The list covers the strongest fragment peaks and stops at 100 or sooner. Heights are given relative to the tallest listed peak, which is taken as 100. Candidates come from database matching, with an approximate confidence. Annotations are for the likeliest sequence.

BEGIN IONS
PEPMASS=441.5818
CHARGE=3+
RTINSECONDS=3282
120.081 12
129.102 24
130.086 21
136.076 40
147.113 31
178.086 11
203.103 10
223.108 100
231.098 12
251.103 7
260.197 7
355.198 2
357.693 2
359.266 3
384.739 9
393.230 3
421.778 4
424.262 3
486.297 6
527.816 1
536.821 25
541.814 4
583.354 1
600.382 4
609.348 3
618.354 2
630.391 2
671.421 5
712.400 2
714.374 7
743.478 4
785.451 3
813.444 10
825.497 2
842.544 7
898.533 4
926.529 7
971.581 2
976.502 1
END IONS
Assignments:
147.113: y1 +K
260.197: y2 +I
359.266: y3 +V
630.391: y5 +RD
743.478: y6 +I
842.544: y7 +V
421.778: y7++
971.581: y8 +E
486.297: y8++
536.821: y9++ +T
618.354: y10++ +Y
251.103: b2 +SY
129.102: y1-H2O
130.086: y1-NH3
527.816: y9-H2O++
609.348: y10-H2O++
223.108: a2
203.103: internal TE-CO
231.098: internal TE
136.076: immonium Y
Peptide candidates:
1. SYTEVIRDVIK (99%)
Chemical formula: C59H99N15O19 | Precursor error: -0.4 ppm | Explained intensity: 77% | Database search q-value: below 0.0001 | Protein match: U11/U12 small nuclear ribonucleoprotein 48 kDa protein (Snrnp48, Q9D361) | Location: 236-246 | Protein's organism: Mus musculus | Observed mass: 1321.724 Da | Stretches of unproven order: R7-D8

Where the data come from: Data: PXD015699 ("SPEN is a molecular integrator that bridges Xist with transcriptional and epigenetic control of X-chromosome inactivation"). Source species: Mus musculus. The sample: material: nuclear extract; extract: GFP-trap immunoprecipitate. The digesting enzyme was trypsin. How were the spectra acquired? On Q Exactive HF-X, using HCD.